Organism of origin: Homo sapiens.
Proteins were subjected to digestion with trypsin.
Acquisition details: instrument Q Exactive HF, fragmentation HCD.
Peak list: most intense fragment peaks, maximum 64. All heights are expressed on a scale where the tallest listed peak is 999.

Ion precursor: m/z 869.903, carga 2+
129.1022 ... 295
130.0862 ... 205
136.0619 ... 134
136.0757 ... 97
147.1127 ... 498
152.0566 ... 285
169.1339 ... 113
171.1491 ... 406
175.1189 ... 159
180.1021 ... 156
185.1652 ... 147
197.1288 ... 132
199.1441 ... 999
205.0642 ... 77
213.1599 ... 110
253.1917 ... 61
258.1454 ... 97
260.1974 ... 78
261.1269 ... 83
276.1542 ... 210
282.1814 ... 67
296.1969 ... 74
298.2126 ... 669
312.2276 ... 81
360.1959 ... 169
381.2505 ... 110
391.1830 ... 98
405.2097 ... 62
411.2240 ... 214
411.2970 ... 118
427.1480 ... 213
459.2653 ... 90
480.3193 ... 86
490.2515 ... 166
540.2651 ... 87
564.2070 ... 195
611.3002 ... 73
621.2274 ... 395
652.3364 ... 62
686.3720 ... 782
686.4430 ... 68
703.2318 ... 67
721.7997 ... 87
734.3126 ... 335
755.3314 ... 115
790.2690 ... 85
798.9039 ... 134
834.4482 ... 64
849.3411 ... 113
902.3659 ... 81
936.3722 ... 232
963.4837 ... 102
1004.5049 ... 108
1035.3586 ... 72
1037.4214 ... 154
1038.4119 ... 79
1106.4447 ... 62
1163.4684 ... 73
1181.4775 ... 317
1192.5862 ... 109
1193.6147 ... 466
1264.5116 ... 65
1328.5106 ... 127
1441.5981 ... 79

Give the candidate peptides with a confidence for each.
#1 VVVLM[+15.9949]GSTSDLGHC[+47.9847]EK 0.90

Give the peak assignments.
147.1127 y1
276.1542 y2
427.1480 y3
564.2070 y4
621.2274 y5
734.3126 y6
849.3411 y7
936.3722 y8
1037.4214 y9
1181.4775 y11
1328.5106 y12
1441.5981 y13
199.1441 b2
298.2126 b3
411.2970 b4
129.1022 y1-H2O
130.0862 y1-NH3
258.1454 y2-H2O
1106.4447 y10-H2O
1163.4684 y11-H2O
1264.5116 y12-CH4SO
171.1491 a2
185.1652 int VL-CO
205.0642 int M[+15.9949]G
213.1599 int VL
261.1269 int LM[+15.9949]
312.2276 int VVL
360.1959 int VLM[+15.9949]
459.2653 int VVLM[+15.9949]